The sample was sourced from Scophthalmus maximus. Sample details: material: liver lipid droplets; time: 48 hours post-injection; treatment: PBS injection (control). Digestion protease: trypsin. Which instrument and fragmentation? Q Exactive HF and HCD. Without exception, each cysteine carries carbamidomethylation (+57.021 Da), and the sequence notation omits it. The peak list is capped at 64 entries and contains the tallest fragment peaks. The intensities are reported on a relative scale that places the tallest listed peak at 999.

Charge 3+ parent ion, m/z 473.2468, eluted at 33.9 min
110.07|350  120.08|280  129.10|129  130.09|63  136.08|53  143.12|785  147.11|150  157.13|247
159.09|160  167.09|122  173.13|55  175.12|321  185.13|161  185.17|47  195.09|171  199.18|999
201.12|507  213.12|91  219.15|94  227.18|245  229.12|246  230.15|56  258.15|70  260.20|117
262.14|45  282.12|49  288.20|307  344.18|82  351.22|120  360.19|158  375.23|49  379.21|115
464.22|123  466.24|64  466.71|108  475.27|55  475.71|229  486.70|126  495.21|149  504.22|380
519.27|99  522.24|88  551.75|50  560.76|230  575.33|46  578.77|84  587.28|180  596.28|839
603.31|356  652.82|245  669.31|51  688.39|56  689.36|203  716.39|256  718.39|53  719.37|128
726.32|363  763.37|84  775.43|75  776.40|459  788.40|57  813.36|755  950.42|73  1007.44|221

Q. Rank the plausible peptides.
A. IIALGHSGFTMDR [0.99]

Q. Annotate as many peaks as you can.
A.
- y1, 175.12
- y4, 522.24
- y5, 669.31
- y6, 726.32
- y7, 813.36
- y8, 950.42
- y8(2+), 475.71
- y9, 1007.44
- y9(2+), 504.22
- y10(2+), 560.76
- y11(2+), 596.28
- y12(2+), 652.82
- b2, 227.18
- y8-18(2+), 466.71
- y9-18(2+), 495.21
- y10-18(2+), 551.75
- y11-18(2+), 587.28
- a2, 199.18
- int. IA-28, 157.13
- int. GH-28, 167.09
- int. IA, 185.13
- int. GH, 195.09
- int. GHS, 282.12
- int. ALGH, 379.21
- immonium H, 110.07
- immonium F, 120.08